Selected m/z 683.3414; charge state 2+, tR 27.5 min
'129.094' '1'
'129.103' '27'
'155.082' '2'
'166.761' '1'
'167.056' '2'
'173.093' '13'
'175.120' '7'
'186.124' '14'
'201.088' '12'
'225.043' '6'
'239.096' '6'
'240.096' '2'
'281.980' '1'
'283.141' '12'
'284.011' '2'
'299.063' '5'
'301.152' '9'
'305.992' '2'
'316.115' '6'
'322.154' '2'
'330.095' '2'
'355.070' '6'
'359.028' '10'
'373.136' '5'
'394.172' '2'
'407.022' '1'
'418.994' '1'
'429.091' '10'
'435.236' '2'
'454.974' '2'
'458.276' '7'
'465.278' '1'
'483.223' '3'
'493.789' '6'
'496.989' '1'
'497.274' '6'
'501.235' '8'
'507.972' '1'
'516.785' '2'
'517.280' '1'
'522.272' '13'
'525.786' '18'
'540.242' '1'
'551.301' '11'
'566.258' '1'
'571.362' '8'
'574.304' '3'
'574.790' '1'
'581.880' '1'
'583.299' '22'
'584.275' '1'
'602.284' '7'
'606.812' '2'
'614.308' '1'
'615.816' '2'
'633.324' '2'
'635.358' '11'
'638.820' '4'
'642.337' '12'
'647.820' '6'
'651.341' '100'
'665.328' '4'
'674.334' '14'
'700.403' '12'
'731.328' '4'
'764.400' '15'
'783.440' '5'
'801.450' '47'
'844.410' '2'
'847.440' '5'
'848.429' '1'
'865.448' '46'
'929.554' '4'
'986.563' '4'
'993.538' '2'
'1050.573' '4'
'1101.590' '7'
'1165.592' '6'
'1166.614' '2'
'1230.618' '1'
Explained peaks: 175.120 is y1, 322.154 is y2, 435.236 is y3, 522.272 is y4, 635.358 is y5, 764.400 is y6, 865.448 is y7, 993.538 is y8, 497.274 is y8^2+, 1050.573 is y9, 525.786 is y9^2+, 1165.592 is y10, 583.299 is y10^2+, 647.820 is y11^2+, 201.088 is b2, 316.115 is b3, 373.136 is b4, 501.235 is b5, 602.284 is b6, 731.328 is b7, 844.410 is b8, 458.276 is y4-64, 571.362 is y5-64, 700.403 is y6-64, 801.450 is y7-64, 847.440 is y7-18, 848.429 is y7-17, 465.278 is y8-64^2+, 986.563 is y9-64, 493.789 is y9-64^2+, 516.785 is y9-18^2+, 1101.590 is y10-64, 551.301 is y10-64^2+, 574.790 is y10-17^2+, 638.820 is y11-18^2+, 483.223 is b5-18, 584.275 is b6-18, 173.093 is a2, 651.341 is parent-64^2+, 674.334 is parent-18^2+, 186.124 is internal-GK, 301.152 is internal-DGK
Proposed sequence: AEDGKTELSLM[Oxidation]R (near certain)
Modified residues: oxidation on M11 | Theoretical neutral mass: 1364.6606 Da | Intensity explained: 77% | Bond coverage: 11 of 11 | Order not shown by the fragments: none

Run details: Sample species: Homo sapiens. Digestion enzyme: trypsin. Fragmentation used: HCD.